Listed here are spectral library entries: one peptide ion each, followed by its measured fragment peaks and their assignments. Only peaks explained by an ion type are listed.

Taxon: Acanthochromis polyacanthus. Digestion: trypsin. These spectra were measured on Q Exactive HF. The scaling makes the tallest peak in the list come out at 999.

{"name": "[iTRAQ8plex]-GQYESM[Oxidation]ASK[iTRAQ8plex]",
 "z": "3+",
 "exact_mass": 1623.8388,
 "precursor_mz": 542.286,
 "peaks": [[102.055, 271, "imm. E"], [136.076, 860, "imm. Y"], [305.211, 209, "intact tag"], [362.230, 268, "b1+"], [451.316, 481, "y1+"], [462.296, 165, "a2+"], [490.290, 999, "b2+"], [538.348, 564, "y2+"], [609.385, 461, "y3+"], [625.358, 154, "a3+"], [653.355, 411, "b3+"], [782.396, 317, "b4+"], [851.422, 220, "b5-H2O+"], [869.432, 131, "b5+"]]}
Reliability: 99%

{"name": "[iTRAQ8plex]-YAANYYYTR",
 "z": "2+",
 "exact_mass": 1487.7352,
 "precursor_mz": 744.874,
 "peaks": [[136.076, 836, "imm. Y"], [158.093, 179, "y1-NH3+"], [175.119, 999, "y1+"], [259.139, 206, "y2-NH3+"], [422.204, 139, "y3-NH3+"], [440.281, 235, "a1+"], [468.274, 633, "b1+"], [539.311, 241, "b2+"], [610.350, 154, "b3+"], [724.391, 195, "b4+"], [765.357, 625, "y5+"], [887.457, 191, "b5+"], [950.436, 202, "y7+"], [1021.476, 508, "y8+"]]}
Reliability: 99%

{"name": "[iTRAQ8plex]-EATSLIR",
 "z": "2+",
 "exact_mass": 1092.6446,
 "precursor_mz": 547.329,
 "peaks": [[158.091, 126, "y1-NH3+"], [175.119, 999, "y1+"], [305.210, 271, "intact tag"], [434.253, 278, "b1+"], [660.406, 223, "y6+"], [693.372, 127, "b4+"], [788.440, 160, "b5-H2O+"], [806.455, 120, "b5+"]]}
Reliability: 99%